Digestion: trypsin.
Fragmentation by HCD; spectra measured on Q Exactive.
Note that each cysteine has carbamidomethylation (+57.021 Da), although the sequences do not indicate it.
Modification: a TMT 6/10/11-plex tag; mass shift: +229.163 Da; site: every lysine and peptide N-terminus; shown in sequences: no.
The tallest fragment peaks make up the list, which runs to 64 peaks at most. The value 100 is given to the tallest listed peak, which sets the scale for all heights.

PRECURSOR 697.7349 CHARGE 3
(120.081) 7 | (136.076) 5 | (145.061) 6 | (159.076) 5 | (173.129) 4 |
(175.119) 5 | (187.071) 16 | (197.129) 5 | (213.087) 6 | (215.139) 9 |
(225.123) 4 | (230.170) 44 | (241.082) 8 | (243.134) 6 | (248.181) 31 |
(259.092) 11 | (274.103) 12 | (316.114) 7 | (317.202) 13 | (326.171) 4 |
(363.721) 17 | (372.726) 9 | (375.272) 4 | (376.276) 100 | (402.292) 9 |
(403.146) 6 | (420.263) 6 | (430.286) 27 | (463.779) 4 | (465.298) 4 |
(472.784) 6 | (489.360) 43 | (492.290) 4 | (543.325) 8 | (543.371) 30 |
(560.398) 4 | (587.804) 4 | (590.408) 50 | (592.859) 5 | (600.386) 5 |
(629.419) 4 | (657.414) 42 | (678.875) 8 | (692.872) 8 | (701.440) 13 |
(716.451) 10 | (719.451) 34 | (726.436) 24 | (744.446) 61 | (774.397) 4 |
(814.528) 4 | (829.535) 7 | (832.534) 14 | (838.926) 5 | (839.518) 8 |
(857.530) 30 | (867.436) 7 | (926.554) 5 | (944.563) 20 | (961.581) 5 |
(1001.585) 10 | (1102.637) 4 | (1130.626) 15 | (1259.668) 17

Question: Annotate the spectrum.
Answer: 376.276 is y1 | 489.360 is y2 | 590.408 is y3 | 719.451 is y4 | 832.534 is y5 | 961.581 is y6 | 317.202 is b1 | 430.286 is b2 | 543.371 is b3 | 657.414 is b4 | 744.446 is b5 | 857.530 is b6 | 944.563 is b7 | 1001.585 is b8 | 1130.626 is b9 | 1259.668 is b10 | 701.440 is y4-H2O | 814.528 is y5-H2O | 472.784 is y6-NH3²⁺ | 726.436 is b5-H2O | 839.518 is b6-H2O | 926.554 is b7-H2O | 402.292 is a2 | 629.419 is a4 | 716.451 is a5 | 829.535 is a6 | 1102.637 is a9 | 145.061 is int(SG) | 159.076 is int(GE-CO) | 187.071 is int(GE) | 197.129 is int(TL-H2O) | 215.139 is int(TL) | 225.123 is int(EL-H2O) | 241.082 is int(EE-H2O) | 243.134 is int(EL) | 259.092 is int(EE) | 274.103 is int(SGE) | 316.114 is int(GEE) | 403.146 is int(SGEE) | 230.170 is cleaved tag

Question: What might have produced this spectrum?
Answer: SILNSLSGEELETLK
Estimated probability: 0.99

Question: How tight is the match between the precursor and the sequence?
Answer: Since the calculated m/z is 697.7365, the error works out to -2.3 ppm.

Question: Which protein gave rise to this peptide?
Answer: Protein FAM114A2 (FAM114A2, Q9NRY5), residues 266 to 280.

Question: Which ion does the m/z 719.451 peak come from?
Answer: mz=719.451; ion=y4; description=the last 4 residues (ETLK), charge 1+

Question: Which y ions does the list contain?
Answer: y1, y2, y3, y4, y5 and y6.